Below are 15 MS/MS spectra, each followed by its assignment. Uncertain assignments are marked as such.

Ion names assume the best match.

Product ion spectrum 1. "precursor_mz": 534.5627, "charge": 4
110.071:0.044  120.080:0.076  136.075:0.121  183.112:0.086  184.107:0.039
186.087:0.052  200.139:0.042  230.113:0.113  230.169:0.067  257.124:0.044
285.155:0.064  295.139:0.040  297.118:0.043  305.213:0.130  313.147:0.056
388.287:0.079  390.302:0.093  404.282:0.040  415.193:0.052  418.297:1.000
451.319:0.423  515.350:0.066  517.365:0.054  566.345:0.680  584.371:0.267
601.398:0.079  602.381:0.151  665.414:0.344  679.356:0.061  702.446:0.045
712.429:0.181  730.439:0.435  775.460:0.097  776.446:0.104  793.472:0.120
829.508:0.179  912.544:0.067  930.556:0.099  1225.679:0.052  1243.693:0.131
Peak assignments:
451.319: y1
566.345: y2
665.414: y3
793.472: y4
418.297: b1
515.350: b2
602.381: b3
730.439: b4
829.508: b5
930.556: b6
1243.693: b9
775.460: y4-H2O
776.446: y4-NH3
584.371: b3-H2O
712.429: b4-H2O
912.544: b6-H2O
1225.679: b9-H2O
390.302: a1
702.446: a4
186.087: int. QG
230.113: int. TQ
257.124: int. QQ
285.155: int. QGV
295.139: int. PSQ-H2O
313.147: int. PSQ
415.193: int. TQQG
305.213: tag ion
Ranking: {"(tmtpro)-LPSQVTQQGVQVDK(tmtpro)": "99%"}

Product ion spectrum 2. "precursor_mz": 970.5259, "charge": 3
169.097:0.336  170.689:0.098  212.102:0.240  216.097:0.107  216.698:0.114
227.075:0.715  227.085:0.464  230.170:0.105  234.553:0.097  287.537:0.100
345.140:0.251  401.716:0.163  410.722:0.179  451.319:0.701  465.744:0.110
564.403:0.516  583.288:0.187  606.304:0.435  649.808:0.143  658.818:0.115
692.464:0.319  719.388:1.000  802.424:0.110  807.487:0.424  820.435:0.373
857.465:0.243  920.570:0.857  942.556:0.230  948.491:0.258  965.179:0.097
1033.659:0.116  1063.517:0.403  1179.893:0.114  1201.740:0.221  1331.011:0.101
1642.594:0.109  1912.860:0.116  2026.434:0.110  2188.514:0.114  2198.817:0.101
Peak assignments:
451.319: y1
564.403: y2
692.464: y3
807.487: y4
920.570: y5
1033.659: y6
1201.740: y8
606.304: b3
719.388: b4
820.435: b5
948.491: b6
1063.517: b7
802.424: b5-H2O
169.097: int. PA
212.102: int. NP
345.140: int. TQD
Ranking: {"(tmtpro)-GEDITQDTSTLENPAILDQLK(tmtpro)": "99%"}

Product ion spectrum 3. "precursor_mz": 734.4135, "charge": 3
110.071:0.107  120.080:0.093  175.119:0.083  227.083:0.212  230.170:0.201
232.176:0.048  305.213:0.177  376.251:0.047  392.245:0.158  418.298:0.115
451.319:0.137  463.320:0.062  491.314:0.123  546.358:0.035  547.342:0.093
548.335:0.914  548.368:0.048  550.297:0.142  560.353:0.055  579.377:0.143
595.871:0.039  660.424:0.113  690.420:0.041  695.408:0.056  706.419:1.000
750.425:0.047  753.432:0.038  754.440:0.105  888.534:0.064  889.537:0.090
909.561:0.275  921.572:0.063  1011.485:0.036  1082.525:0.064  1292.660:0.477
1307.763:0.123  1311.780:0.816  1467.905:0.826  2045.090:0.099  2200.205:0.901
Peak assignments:
175.119: y1
550.297: y4
1011.485: y8
1082.525: y9
1292.660: y11
909.561: b3
560.353: b5^2
595.871: b6^2
120.080: Imm-F
305.213: tag ion
Ranking: {"(tmtpro)-K(tmtpro)GDPIAFAQDEFVR": "90%"}

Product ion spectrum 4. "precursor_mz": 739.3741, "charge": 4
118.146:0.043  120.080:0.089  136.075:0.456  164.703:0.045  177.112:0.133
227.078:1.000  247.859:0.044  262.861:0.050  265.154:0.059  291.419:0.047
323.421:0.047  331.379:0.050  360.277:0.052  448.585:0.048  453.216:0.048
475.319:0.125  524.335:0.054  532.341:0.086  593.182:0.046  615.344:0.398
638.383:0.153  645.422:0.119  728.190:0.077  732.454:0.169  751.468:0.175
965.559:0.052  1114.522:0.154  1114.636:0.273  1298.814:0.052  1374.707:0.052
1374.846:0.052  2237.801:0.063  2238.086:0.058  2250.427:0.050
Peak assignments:
615.344: y5
475.319: b2
638.383: b3
751.468: b4
965.559: b6
120.080: Imm-F
136.075: Imm-Y
Ranking: {"(tmtpro)-AVYIVDSPAM(ox)LFDVGYYDPTELR": "60%", "anything else": "40%"}

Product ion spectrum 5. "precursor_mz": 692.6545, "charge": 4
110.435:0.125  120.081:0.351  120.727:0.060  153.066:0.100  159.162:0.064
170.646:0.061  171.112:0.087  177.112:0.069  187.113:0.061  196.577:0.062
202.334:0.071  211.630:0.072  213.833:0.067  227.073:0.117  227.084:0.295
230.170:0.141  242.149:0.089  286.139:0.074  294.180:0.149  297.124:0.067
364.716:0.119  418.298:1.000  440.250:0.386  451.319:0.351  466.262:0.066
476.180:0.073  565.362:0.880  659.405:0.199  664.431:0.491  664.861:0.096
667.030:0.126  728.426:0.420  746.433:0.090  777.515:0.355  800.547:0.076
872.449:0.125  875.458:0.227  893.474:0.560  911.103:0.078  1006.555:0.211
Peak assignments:
451.319: y1
565.362: y2
664.431: y3
777.515: y4
418.298: b1
659.405: b4
746.433: b5
893.474: b6
1006.555: b7
728.426: b5-H2O
875.458: b6-H2O
171.112: int. IG
242.149: int. LQ
286.139: int. IGD
440.250: int. PTLQ
476.180: int. PSGSM(ox)
120.081: Imm-F
Ranking: {"(tmtpro)-IPSGSM(ox)IPTLQIGDFILVNK(tmtpro)": "90%"}

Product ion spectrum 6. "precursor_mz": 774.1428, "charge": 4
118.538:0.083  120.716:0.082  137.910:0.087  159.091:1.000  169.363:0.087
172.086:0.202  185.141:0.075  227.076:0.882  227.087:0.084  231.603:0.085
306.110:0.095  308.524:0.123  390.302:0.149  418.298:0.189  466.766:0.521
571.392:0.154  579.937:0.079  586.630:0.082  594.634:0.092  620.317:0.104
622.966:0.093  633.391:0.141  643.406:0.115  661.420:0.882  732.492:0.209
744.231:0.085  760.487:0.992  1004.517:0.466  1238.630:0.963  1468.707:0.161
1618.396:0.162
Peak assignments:
571.392: y5
1004.517: y9
1238.630: y11
1468.707: y13
418.298: b1
661.420: b4
760.487: b5
643.406: b4-H2O
390.302: a1
732.492: a5
306.110: int. GTM(ox)
159.091: Imm-W
Ranking: {"(tmtpro)-LVSGVWTGTM(ox)C(cam)LTEPHC(cam)GTDLGILR": "90%"}

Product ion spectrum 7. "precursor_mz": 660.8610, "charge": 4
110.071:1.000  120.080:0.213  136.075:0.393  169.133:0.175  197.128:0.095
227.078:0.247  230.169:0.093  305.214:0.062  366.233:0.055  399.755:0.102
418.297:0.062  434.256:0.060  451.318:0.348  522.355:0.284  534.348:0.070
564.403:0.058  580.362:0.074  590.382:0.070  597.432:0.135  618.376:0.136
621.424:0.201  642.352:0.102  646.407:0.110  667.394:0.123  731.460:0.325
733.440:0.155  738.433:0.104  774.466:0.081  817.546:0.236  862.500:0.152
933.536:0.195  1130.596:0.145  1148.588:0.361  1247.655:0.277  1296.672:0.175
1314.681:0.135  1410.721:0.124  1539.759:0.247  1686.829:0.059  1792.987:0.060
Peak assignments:
451.318: y1
522.355: y2
621.424: y3
817.546: y5
434.256: b1
646.407: b3
733.440: b4
1148.588: b7
1247.655: b8
1410.721: b9
1539.759: b10
1686.829: b11
169.133: int. PV-CO
197.128: int. PV
110.071: Imm-H
120.080: Imm-F
136.075: Imm-Y
305.214: tag ion
Ranking: {"(tmtpro)-EVLSHYDVYEFHPVVAK(tmtpro)": "99%"}

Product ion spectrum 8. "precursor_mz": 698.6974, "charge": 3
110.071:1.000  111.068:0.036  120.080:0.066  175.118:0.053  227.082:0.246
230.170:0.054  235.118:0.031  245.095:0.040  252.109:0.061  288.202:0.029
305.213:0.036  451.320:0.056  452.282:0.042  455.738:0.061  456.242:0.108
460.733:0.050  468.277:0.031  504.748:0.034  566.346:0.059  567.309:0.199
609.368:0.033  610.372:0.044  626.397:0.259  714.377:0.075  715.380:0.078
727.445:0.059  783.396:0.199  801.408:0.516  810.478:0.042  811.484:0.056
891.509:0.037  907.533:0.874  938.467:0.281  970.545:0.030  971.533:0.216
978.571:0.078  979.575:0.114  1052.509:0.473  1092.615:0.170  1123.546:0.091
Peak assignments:
175.118: y1
288.202: y2
626.397: y5
727.445: y6
971.533: y8
452.282: b1
567.309: b2
714.377: b3
801.408: b4
938.467: b5
1052.509: b6
1123.546: b7
609.368: y5-NH3
810.478: y7-CH4SO
907.533: y8-CH4SO
978.571: y9-CH4SO
1092.615: y10-CH4SO
783.396: b4-H2O
460.733: b5-H2O^2
245.095: int. PM(ox)
252.109: int. HN
110.071: Imm-H
120.080: Imm-F
305.213: tag ion
Ranking: {"(tmtpro)-FDFSHNAPM(ox)TPLQIR": "99%"}

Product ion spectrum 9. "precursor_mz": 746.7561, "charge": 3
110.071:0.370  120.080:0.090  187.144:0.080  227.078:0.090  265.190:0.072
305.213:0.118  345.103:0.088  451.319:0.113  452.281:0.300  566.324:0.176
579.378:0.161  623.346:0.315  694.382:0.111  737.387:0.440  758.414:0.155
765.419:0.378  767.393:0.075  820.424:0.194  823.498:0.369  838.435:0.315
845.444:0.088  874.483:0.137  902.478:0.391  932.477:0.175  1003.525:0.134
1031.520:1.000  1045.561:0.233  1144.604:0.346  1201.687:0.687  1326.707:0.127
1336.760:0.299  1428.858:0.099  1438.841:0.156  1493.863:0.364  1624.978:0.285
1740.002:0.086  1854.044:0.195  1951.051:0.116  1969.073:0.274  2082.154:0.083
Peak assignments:
451.319: y1
579.378: y3
823.498: y5
694.382: b5
765.419: b6
902.478: b7
1031.520: b8
1144.604: b9
1326.707: b11-H2O
874.483: a7
1003.525: a8
110.071: Imm-H
120.080: Imm-F
305.213: tag ion
Ranking: {"(tmtpro)-GAGGFAHELLSAPFGAK(tmtpro)": "99%"}

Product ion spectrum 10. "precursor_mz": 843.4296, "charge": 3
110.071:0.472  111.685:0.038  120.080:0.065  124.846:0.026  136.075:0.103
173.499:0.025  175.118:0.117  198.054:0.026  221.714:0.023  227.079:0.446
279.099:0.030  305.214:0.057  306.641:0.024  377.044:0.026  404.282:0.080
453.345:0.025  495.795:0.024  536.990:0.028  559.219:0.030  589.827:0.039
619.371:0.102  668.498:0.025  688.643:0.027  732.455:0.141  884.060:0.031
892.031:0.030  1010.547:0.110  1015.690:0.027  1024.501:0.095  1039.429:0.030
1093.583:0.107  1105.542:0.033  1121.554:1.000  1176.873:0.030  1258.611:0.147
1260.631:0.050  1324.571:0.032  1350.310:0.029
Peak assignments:
175.118: y1
1024.501: y9
1121.554: y10
1258.611: y11
404.282: b1
619.371: b3
732.455: b4
1010.547: b6
1093.583: b7-CH4SO
279.099: int. YD
110.071: Imm-H
120.080: Imm-F
136.075: Imm-Y
305.214: tag ion
Ranking: {"(tmtpro)-VSQLYDM(ox)IHPNASETFTVR": "90%"}

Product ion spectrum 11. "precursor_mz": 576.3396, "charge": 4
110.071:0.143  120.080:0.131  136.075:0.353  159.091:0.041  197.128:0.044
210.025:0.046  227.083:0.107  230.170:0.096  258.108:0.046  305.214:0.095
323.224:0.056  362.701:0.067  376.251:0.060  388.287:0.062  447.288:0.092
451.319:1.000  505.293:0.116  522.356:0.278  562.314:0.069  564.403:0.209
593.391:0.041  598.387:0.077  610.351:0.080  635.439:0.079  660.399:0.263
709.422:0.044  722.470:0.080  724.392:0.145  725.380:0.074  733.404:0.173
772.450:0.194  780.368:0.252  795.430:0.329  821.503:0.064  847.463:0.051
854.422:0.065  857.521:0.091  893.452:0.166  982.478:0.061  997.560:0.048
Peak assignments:
451.319: y1
522.356: y2
593.391: y3
376.251: b1
505.293: b2
772.450: b5
258.108: int. AAD
305.214: tag ion
Ranking: {"(tmtpro)-AEPIGVQVVTGPAADAAK(tmtpro)": "90%"}

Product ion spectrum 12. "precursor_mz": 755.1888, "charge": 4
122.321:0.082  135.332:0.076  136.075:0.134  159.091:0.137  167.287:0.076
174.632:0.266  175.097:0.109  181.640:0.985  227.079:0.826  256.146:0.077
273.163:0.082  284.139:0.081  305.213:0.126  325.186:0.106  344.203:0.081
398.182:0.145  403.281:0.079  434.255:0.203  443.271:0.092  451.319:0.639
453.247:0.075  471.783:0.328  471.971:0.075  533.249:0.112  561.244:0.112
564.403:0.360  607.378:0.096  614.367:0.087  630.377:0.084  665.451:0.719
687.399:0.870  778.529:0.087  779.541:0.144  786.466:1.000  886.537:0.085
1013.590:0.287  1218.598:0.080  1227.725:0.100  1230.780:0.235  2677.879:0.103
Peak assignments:
451.319: y1
564.403: y2
665.451: y3
778.529: y4
1230.780: y8
434.255: b1
630.377: b3
687.399: b4
786.466: b5
1013.590: b8
1227.725: b10
607.378: y8-NH3^2
256.146: int. PW-CO
284.139: int. PW
325.186: int. PLN
398.182: int. PWN
453.247: int. PLNQ
561.244: int. PWNY
136.075: Imm-Y
159.091: Imm-W
305.213: tag ion
Ranking: {"(tmtpro)-EPVGVVGAITPWNYPLNQITLK(tmtpro)": "99%"}

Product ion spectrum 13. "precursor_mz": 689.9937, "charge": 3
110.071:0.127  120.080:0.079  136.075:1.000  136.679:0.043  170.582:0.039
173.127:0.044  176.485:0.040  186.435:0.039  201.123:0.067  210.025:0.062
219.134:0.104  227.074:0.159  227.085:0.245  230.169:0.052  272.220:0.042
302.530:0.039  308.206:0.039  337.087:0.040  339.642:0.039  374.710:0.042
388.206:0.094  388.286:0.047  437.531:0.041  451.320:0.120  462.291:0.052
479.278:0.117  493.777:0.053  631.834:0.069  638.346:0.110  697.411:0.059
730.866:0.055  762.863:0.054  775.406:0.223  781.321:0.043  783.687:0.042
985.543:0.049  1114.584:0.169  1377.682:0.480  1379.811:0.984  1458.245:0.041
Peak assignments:
219.134: y2
638.346: b3
775.406: b4
388.206: b4^2
201.123: y2-H2O
110.071: Imm-H
120.080: Imm-F
136.075: Imm-Y
Ranking: {"(tmtpro)-MTTHPVEFEM(ox)YYSL": "60%", "anything else": "40%"}

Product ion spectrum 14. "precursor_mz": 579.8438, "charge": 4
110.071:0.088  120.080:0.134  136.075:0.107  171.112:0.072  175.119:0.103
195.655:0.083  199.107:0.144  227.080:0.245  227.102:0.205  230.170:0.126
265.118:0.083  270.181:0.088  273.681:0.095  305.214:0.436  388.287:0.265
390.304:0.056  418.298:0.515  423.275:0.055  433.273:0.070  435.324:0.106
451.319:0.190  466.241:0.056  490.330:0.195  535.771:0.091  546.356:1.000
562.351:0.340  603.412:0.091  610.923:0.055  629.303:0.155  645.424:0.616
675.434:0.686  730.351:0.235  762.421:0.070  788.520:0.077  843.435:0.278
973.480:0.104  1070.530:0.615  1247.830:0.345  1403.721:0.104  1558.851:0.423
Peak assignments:
175.119: y1
466.241: y3
629.303: y4
730.351: y5
843.435: y6
1558.851: y10
418.298: b1
546.356: b2
645.424: b3
1247.830: b6
390.304: a1
171.112: int. LG
199.107: int. PE-CO
227.102: int. PE
265.118: int. TY
270.181: int. VLG
490.330: int. GK(tmtpro)
603.412: int. LGK(tmtpro)
136.075: Imm-Y
305.214: tag ion
Ranking: {"(tmtpro)-IQVLGK(tmtpro)PEITYYQR": "99%"}

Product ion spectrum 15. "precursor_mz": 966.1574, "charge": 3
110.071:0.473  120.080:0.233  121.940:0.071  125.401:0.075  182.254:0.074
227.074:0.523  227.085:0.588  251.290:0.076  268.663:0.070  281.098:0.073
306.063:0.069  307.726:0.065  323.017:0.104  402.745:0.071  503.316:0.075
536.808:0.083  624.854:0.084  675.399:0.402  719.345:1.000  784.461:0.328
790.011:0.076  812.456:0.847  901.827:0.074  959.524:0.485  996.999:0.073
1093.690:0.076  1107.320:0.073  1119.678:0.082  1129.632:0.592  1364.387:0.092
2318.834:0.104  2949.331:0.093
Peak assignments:
675.399: b4
812.456: b5
959.524: b6
536.808: b7^2
1129.632: b8
784.461: a5
110.071: Imm-H
120.080: Imm-F
Ranking: {"(tmtpro)-ELAGHFLGFLSQTLEDNPDFEGR": "60%", "anything else": "40%"}

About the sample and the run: Proteins were digested with trypsin. Instrument for these spectra: Orbitrap Exploris 480. The software merged each recognised isotope cluster into one peak at charge 1.